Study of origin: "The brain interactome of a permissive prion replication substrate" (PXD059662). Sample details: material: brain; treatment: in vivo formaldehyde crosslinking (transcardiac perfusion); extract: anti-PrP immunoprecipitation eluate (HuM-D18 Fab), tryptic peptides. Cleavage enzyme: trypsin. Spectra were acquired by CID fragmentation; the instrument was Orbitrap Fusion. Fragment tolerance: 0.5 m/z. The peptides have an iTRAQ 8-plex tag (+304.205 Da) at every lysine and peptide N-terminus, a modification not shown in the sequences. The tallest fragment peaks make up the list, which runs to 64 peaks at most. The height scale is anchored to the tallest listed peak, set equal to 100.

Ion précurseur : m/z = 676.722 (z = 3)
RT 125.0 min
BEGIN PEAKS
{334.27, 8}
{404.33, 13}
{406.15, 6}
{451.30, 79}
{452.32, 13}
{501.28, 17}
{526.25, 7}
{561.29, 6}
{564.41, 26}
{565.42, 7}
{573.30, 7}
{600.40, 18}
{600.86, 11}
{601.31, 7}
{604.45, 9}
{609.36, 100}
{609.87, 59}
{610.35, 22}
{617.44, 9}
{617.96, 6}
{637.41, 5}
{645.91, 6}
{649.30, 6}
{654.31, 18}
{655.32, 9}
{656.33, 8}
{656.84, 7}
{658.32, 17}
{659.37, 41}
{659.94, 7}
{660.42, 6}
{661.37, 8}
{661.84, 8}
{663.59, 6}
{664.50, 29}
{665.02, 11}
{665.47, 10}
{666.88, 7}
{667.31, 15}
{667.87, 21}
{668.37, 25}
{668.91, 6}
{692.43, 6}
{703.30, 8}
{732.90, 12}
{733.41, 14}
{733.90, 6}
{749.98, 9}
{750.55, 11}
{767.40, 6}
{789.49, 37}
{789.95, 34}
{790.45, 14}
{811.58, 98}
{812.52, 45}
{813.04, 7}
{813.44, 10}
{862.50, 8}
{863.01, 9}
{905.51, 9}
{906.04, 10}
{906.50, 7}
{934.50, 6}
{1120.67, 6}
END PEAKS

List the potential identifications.
  VFIFPPSDEQLK (99%)

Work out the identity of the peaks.
- y8++, 609.36
- b4, 811.58
- y1, 451.30
- b4 isotope, 812.52
- b11++, 789.49
- b3, 664.50
- y2, 564.41
- y8-H2O++, 600.40
- y1 isotope, 452.32
- b1, 404.33
- b10++, 732.90
- b8++, 604.45
- y2 isotope, 565.42
- b9-H2O++, 659.94
- y11++, 813.04
- y3, 692.43
- y7, 1120.67